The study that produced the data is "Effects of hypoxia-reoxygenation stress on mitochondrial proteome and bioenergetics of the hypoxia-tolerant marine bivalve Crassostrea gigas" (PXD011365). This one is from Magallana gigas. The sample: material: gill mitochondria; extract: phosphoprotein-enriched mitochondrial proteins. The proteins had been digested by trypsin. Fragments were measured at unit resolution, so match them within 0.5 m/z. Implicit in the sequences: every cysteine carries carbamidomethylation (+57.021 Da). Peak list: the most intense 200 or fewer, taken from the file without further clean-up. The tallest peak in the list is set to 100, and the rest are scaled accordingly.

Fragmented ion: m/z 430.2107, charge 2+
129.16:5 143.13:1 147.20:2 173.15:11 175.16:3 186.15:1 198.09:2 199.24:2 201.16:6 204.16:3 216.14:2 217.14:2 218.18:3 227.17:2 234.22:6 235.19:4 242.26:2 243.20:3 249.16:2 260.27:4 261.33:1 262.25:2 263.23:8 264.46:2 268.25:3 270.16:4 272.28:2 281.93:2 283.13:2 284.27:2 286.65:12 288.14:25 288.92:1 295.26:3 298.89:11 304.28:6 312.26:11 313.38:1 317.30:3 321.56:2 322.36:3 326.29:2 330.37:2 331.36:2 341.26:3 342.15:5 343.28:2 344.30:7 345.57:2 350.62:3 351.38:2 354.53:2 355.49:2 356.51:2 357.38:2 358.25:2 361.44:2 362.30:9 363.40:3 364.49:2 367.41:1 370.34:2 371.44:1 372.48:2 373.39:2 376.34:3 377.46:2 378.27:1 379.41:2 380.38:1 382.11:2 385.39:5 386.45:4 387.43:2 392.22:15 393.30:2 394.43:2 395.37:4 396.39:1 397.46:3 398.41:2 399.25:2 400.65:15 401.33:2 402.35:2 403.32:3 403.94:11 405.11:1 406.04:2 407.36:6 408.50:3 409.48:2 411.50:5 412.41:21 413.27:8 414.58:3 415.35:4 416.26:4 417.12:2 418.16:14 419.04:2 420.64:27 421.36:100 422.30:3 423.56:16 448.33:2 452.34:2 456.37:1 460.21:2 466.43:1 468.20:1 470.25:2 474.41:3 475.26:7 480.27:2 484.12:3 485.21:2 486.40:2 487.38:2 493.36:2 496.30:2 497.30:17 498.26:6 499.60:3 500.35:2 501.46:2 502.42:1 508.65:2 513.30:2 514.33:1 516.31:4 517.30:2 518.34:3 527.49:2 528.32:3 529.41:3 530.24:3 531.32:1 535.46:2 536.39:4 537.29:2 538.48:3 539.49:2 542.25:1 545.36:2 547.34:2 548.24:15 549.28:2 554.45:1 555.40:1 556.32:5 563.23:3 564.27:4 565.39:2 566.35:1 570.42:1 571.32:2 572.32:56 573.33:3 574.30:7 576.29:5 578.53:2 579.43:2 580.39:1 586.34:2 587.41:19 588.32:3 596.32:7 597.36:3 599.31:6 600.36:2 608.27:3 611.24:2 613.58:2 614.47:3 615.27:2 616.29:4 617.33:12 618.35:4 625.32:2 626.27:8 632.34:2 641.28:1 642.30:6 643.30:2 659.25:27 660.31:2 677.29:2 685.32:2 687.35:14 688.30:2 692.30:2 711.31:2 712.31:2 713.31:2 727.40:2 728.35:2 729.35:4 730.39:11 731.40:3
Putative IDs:
1. DGDPIGASK, probability 99%
Elemental formula: C35H58N10O15; Precursor error: -1.7 ppm; Cleavages seen: 5 of 8
Matched peaks:
y1	147.20
y2	234.22
y4	362.30
y6	572.32
y6(2+)	286.65
y7	687.35
b2	173.15
b3	288.14
b7	626.27
b5-H2O	480.27
b7-H2O	608.27
precursor-H2O(2+)	421.36
y4 13C	363.40
y6 13C	573.33
y7 13C	688.30